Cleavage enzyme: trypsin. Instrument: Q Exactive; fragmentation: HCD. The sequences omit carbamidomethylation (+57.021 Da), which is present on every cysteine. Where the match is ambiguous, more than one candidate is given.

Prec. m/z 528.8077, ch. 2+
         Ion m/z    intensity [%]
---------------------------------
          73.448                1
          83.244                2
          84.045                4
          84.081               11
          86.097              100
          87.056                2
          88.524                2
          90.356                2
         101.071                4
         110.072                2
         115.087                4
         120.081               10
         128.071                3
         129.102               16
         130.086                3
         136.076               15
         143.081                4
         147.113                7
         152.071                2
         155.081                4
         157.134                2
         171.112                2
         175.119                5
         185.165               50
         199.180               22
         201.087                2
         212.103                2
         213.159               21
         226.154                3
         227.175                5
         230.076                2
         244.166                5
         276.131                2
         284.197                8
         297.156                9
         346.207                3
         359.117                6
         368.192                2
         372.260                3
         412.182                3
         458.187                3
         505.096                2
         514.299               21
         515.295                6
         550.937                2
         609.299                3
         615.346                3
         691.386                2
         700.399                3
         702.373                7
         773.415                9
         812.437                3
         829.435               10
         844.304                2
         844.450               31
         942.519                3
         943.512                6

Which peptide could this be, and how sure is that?
1. IVAASTPAQAK, probability 0.99

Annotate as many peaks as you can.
[(147.113, "y1"), (346.207, "y3"), (514.299, "y5"), (615.346, "y6"), (702.373, "y7"), (773.415, "y8"), (844.450, "y9"), (943.512, "y10"), (213.159, "b2"), (284.197, "b3"), (129.102, "y1-H2O"), (130.086, "y1-NH3"), (185.165, "a2"), (115.087, "int. AA-CO"), (143.081, "int. AA"), (171.112, "int. VA"), (297.156, "int. PAQ"), (368.192, "int. PAQA"), (84.045, "imm Q-NH3"), (84.081, "imm K-NH3"), (86.097, "imm L/I"), (101.071, "imm Q")]

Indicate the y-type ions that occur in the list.
y1, y3, y5, y6, y7, y8, y9 and y10.

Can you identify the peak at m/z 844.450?
The peak at m/z 844.450 is y9: the last 9 residues (AASTPAQAK), charge 1+.

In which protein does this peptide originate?
Transketolase, C-terminal domain protein (HMP0721_0061, E6MDH9, Pseudoramibacter alactolyticus), residues 143 to 153.